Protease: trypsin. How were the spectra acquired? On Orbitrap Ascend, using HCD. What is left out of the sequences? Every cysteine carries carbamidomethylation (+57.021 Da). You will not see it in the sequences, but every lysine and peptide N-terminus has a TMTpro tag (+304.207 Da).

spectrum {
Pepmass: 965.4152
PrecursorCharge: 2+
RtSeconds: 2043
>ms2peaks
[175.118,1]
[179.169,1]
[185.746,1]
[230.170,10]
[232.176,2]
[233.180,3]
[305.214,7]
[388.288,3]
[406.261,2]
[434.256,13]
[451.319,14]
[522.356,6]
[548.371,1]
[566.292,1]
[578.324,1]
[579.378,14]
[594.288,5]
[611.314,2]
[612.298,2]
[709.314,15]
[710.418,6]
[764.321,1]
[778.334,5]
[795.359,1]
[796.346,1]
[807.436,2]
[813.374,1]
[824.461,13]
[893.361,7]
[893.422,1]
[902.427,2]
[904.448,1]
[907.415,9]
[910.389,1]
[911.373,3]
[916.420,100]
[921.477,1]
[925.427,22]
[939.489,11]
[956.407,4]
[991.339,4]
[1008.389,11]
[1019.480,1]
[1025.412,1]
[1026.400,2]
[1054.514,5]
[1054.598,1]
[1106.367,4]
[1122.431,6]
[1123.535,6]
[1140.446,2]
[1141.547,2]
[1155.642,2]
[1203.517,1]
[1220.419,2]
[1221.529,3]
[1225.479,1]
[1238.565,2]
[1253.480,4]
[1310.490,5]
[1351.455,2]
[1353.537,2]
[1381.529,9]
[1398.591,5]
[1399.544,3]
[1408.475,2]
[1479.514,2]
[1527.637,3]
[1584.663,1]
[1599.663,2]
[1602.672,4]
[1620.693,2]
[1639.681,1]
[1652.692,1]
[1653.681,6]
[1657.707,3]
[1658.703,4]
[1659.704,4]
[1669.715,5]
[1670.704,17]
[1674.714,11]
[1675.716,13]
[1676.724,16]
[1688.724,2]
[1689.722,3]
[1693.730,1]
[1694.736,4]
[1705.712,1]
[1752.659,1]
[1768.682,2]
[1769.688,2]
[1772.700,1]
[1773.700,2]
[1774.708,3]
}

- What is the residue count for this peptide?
  11 residues.

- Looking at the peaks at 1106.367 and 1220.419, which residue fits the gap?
  Gap of 114.052 observed, consistent with residue mass 114.043 for asparagine (N).

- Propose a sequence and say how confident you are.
  ECDS(+79.97)DDNMGAK
Certainty: confident

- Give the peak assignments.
  916.420 = p-H3PO4++ | 709.314 = b3 | 451.319 = y1 | 579.378 = y3 | 434.256 = b1 | 824.461 = y5 | 939.489 = y6 | 1008.389 = b6-H3PO4 | 1381.529 = b10-H3PO4 | 893.361 = b5-H3PO4 | 305.214 = tag ion | 1122.431 = b7-H3PO4 | 710.418 = y4 | 522.356 = y2 | 1123.535 = y8-H3PO4 | 1054.514 = y7 | 778.334 = b4-H3PO4 | 1310.490 = b9-H3PO4 | 594.288 = b2 | 1398.591 = y10-H3PO4 | 1253.480 = b8-H3PO4 | 991.339 = b5 | 956.407 = p-H2O++ | 1106.367 = b6 | 1351.455 = b8 | 1238.565 = y9-H3PO4 | 1479.514 = b10 | 807.436 = y5-NH3 | 406.261 = a1 | 1408.475 = b9 | 1220.419 = b7 | 921.477 = y6-H2O | 566.292 = a2

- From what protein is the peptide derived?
  E3 SUMO-protein ligase ZNF451 (ZNF451, Q9Y4E5), residues 1024 to 1034.

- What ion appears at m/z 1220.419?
  m/z 1220.419 = b7; the first 7 residues (ECDSDDN), charge 1+.

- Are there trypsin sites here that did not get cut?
  Missed cleavages: none.